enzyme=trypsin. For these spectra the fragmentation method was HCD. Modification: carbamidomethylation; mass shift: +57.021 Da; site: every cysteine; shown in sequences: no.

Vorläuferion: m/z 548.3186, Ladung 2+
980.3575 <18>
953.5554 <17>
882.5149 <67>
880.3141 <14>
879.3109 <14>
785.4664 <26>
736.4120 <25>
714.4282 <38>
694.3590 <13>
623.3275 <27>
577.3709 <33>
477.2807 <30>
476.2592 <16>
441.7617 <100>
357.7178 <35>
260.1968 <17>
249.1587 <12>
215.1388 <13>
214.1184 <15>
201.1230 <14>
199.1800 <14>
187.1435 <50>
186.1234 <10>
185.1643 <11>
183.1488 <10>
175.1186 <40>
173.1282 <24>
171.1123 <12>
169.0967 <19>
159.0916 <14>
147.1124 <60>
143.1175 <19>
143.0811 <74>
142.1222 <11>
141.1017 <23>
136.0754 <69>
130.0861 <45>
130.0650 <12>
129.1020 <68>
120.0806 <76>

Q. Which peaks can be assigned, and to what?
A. 120.0806 = F immonium; 129.1020 = y1-18; 130.0861 = y1-17; 141.1017 = internal AP-28; 143.0811 = b1; 143.1175 = internal GL-28; 147.1124 = y1; 169.0967 = internal AP; 171.1123 = internal GL; 186.1234 = a2; 214.1184 = b2; 260.1968 = y2; 357.7178 = y6(2+); 441.7617 = y8(2+); 476.2592 = internal PAHGL; 477.2807 = y9(2+); 577.3709 = y5; 623.3275 = internal PAHGLF; 714.4282 = y6; 785.4664 = y7; 882.5149 = y8; 953.5554 = y9

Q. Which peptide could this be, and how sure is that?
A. (+43.01)-VAPAHGLFLK
Probability: 99%

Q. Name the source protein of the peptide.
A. tRNA pseudouridine synthase-like 1 (PUSL1, Q8N0Z8), residues 271 to 280.

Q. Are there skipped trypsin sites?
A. None present.

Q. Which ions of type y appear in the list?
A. y1, y2, y5, y6, y7, y8 and y9.

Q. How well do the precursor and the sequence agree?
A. By calculation the m/z is 548.3191, which means an error of -0.9 ppm.